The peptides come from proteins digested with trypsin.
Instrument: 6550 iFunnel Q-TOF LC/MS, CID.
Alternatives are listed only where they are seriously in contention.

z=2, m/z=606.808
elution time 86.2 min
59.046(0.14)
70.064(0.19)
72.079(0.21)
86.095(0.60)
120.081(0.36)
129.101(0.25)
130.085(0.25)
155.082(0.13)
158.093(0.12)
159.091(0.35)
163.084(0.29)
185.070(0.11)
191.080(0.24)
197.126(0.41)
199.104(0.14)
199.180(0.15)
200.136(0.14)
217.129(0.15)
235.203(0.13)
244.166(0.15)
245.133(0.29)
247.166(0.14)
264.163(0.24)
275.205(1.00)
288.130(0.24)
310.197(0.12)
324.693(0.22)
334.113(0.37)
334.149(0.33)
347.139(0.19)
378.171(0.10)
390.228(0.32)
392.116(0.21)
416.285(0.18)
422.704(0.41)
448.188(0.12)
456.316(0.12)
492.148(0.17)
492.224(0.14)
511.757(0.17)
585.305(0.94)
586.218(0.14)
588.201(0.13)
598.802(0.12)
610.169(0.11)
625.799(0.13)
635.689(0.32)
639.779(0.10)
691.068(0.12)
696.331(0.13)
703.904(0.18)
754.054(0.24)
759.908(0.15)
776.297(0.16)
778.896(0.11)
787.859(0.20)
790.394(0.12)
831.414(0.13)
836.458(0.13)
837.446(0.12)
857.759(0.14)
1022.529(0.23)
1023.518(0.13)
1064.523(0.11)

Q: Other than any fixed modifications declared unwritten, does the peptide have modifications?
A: Yes, namely carbamylation on the N-terminus.

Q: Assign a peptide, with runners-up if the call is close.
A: (+43.01)-FWADFIDKK
Match confidence: 90%

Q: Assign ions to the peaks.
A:
86.095 → imm(L/I)
120.081 → imm(F)
129.101 → y(1)-H2O
130.085 → y(1)-NH3
159.091 → imm(W)
163.084 → a(1)
191.080 → b(1)
275.205 → y(2)
390.228 → y(3)
448.188 → b(3)
511.757 → y(8) 2+
836.458 → y(7)
1022.529 → y(8)

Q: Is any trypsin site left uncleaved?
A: 1 found, after K8.

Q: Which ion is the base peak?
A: Assignment for m/z 275.205: y(2), i.e. the last 2 residues (KK), charge 1+.

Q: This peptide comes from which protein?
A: glutathione transferase (L484_002959, W9SAB3, Morus notabilis), residues 119 to 127; number of other genes with the same peptide: 4.

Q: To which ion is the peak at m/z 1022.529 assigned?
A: The peak at m/z 1022.529 is the ion y(8), which here means the last 8 residues (WADFIDKK), charge 1+.